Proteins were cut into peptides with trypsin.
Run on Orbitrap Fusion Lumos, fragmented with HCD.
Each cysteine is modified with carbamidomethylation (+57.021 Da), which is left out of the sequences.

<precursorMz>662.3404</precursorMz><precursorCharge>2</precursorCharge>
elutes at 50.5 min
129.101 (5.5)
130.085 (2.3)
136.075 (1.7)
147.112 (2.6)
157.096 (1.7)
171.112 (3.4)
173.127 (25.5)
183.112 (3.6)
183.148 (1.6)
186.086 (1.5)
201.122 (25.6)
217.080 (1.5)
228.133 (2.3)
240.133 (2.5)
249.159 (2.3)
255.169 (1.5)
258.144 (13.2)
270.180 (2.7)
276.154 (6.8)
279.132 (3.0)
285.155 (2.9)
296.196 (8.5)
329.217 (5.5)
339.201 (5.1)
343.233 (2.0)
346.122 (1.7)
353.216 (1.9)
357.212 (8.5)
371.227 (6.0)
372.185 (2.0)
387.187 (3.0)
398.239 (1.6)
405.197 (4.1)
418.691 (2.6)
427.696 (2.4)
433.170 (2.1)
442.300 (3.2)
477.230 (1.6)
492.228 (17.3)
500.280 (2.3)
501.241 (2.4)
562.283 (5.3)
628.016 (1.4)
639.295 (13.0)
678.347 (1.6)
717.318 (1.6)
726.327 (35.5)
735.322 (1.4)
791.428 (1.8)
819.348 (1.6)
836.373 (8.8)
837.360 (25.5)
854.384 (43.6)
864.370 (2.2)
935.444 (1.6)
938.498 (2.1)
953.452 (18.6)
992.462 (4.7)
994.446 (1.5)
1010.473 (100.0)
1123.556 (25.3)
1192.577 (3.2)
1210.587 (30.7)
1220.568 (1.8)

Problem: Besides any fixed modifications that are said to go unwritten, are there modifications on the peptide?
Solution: None.

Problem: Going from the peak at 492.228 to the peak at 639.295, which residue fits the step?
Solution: Delta = 147.067; match: phenylalanine (F) (residue mass 147.068).

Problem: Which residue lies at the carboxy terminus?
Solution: K, lysine.

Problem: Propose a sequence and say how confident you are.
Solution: ISIGVQSFSEEK 0.99

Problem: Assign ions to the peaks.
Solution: {"129.101": "y1-H2O", "130.085": "y1-NH3", "147.112": "y1", "157.096": "GV internal", "171.112": "IG internal", "173.127": "a2", "183.112": "b2-H2O", "201.122": "b2", "217.080": "SE internal", "228.133": "VQ internal", "258.144": "y2-H2O", "270.180": "IGV internal", "276.154": "y2", "285.155": "GVQ internal", "296.196": "b3-H2O", "343.233": "a4", "346.122": "SEE internal", "353.216": "b4-H2O", "357.212": "SIGV internal", "371.227": "b4", "372.185": "GVQS internal", "387.187": "y3-H2O", "398.239": "IGVQ internal", "405.197": "y3", "418.691": "y7-H2O++", "427.696": "y7++", "477.230": "y8++", "492.228": "y4", "562.283": "y10++", "639.295": "y5", "726.327": "y6", "836.373": "y7-H2O", "837.360": "y7-NH3", "854.384": "y7", "935.444": "y8-H2O", "953.452": "y8", "992.462": "y9-H2O", "1010.473": "y9", "1123.556": "y10", "1192.577": "y11-H2O", "1210.587": "y11"}